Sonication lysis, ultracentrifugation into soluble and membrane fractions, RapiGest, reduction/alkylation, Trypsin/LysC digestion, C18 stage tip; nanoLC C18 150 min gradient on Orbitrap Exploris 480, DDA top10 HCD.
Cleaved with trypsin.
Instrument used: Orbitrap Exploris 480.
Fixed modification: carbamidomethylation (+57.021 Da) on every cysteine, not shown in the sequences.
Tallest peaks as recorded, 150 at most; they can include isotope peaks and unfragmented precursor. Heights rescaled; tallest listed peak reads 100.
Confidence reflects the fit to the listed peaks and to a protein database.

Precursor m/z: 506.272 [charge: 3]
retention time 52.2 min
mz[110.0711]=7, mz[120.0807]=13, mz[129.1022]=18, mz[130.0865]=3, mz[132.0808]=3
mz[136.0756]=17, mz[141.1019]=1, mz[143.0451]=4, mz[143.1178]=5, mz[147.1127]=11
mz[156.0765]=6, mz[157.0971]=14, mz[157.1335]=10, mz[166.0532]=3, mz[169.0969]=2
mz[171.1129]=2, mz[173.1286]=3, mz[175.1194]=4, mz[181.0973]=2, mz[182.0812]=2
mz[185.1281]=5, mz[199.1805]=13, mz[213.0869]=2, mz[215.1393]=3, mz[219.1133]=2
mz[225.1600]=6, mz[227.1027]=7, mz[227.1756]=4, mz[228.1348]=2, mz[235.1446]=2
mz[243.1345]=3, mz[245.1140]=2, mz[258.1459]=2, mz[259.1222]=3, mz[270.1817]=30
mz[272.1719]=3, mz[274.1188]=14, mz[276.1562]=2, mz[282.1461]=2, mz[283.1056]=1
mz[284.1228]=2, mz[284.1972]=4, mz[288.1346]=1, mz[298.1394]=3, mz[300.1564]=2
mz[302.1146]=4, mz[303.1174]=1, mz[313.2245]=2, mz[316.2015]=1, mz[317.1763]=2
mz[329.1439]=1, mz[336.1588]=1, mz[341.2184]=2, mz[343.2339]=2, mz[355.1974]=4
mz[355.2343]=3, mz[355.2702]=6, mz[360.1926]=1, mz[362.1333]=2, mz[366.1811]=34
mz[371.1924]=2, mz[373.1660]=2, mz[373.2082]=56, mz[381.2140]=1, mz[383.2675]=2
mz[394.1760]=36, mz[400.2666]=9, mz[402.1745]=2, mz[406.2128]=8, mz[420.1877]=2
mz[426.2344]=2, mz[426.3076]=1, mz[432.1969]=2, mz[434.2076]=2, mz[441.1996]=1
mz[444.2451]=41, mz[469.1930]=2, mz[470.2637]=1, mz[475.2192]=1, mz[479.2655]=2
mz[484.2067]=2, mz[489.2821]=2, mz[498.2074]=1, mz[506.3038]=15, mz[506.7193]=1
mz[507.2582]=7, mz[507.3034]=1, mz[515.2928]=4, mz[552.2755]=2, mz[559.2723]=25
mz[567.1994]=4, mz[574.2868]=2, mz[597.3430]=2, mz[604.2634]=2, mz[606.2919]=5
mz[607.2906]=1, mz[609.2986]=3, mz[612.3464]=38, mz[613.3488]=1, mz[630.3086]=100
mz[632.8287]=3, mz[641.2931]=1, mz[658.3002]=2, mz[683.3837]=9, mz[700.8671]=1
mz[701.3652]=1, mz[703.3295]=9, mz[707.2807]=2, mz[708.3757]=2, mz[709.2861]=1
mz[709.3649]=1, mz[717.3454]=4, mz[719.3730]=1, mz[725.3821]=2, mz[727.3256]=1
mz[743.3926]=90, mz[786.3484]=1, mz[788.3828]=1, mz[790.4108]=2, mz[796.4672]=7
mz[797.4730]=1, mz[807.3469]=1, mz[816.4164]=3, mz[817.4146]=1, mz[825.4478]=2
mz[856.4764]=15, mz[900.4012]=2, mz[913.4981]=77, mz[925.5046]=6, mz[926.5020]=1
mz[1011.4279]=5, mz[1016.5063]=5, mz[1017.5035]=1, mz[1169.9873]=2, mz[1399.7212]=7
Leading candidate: VYTDLELAPDKPR 90%
Mods: none | Formula: C68H109N17O22 | Monoisotopic mass: 1515.7933 Da | Share of listed intensity explained: 13% | Bonds covered: 9 of 12 | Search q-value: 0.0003 | Neutral mass: 1515.794 Da
Fragment annotation: {"136.0756": "imm Y", "175.1194": "y1", "235.1446": "a2", "272.1719": "y2", "400.2666": "y3", "515.2928": "y4", "574.2868": "b5-H2O", "612.3464": "y5", "613.3488": "y5 13C", "683.3837": "y6", "703.3295": "b6-H2O", "709.3649": "y12²⁺", "796.4672": "y7", "797.4730": "y7 13C", "816.4164": "b7-H2O", "817.4146": "b7-H2O 13C", "925.5046": "y8", "926.5020": "y8 13C", "1399.7212": "y12-H2O"}